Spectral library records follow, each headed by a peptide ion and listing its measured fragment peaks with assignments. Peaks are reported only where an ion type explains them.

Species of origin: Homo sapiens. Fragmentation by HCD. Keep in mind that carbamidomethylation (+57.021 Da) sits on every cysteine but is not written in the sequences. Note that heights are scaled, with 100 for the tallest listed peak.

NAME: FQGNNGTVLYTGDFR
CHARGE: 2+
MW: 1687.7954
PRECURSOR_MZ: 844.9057
Peak m/z;Height;assignment
120.081;55;imm F
158.093;3;y1-NH3
175.119;9;y1
186.090;2;internal QG
259.108;12;b2-NH3
276.135;17;b2
305.160;5;a3
316.130;2;b3-NH3
322.188;100;y2
333.155;4;b3
494.236;7;y4
544.215;4;b5-NH3
595.285;20;y5
601.237;3;b6-NH3
702.287;2;b7-NH3
740.338;2;y6-H2O
741.328;3;y6-NH3
758.348;32;y6
871.432;36;y7
970.502;22;y8
1071.550;9;y9
1110.556;2;y10-H2O
1128.573;17;y10
1242.617;7;y11
1356.660;2;y12
1396.650;6;y13-NH3
1413.680;18;y13
Match confidence: high, 99%

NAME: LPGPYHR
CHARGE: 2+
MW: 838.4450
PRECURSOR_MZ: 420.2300
Peak m/z;Height;assignment
110.072;6;imm H
127.087;11;internal PG-CO
136.076;5;imm Y
155.082;19;internal PG
157.109;2;y1-H2O
158.093;3;y1-NH3
175.120;36;y1
183.150;15;a2
211.145;6;b2
233.130;6;internal PY-CO
250.156;2;b3-H2O
261.124;2;internal PY
286.652;15;y4++
294.170;2;y2-H2O
295.153;2;y2-NH3
312.180;15;y2
315.163;7;y5++
363.690;30;y6++
398.184;2;internal PYH
415.203;2;internal PGPY
455.207;4;internal GPYH
475.244;19;y3
552.259;8;internal PGPYH
555.270;1;y4-NH3
572.297;51;y4
612.294;6;y5-NH3
629.319;100;y5
709.352;2;y6-NH3
726.372;25;y6
Match confidence: high, 99%

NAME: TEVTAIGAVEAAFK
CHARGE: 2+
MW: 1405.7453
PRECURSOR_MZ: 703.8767
Peak m/z;Height;assignment
129.102;22;y1-H2O
201.123;15;internal VT
203.102;45;a2
231.097;100;b2
294.180;10;y2
300.156;9;internal AVE
330.165;16;b3
365.217;11;y3
413.202;13;b4-H2O
431.211;10;b4
436.254;20;y4
484.239;14;b5-H2O
565.298;14;y5
664.363;9;y6
792.424;44;y8
905.509;28;y9
976.544;28;y10
1077.592;25;y11
Match confidence: high, 99%

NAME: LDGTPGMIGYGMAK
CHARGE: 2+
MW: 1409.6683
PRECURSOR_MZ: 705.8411
Peak m/z;Height;assignment
129.103;4;y1-H2O
131.082;5;internal GT-CO
147.113;9;y1
155.081;11;internal PG
159.077;3;internal GT
189.069;2;internal GM
201.123;17;a2
218.151;5;y2
229.117;25;b2
274.103;4;internal DGT
286.139;14;b3
359.194;5;a4
369.176;11;b4-H2O
387.188;10;b4
399.205;3;internal PGMI
406.214;6;y4
512.749;31;y10++
582.785;5;y12-H2O++
626.295;25;y6
739.376;16;y7
870.414;5;y8
927.442;22;y9
1024.497;100;y10
1182.560;4;y12
1183.562;5;y12 isotope
Match confidence: high, 99%

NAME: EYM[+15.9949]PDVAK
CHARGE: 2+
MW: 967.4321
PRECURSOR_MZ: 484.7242
Peak m/z;Height;assignment
129.103;2;y1-H2O
130.086;2;y1-NH3
136.076;1;imm Y
147.113;5;y1
213.088;2;internal PD
218.150;9;y2
265.119;10;a2
275.103;3;b2-H2O
293.114;2;b2
306.671;4;y6-CH4SO++
312.157;5;internal PDV
317.219;6;y3
338.671;15;y6++
383.193;5;internal PDVA
420.203;2;y7++
422.139;53;b3-H2O
432.247;3;y4
440.148;3;b3
452.723;1;precursor-CH4SO++
475.719;3;precursor-H2O++
511.290;2;y5-H2O
529.299;100;y5
612.336;2;y6-CH4SO
634.216;2;b5-H2O
676.335;14;y6
Match confidence: high, 99%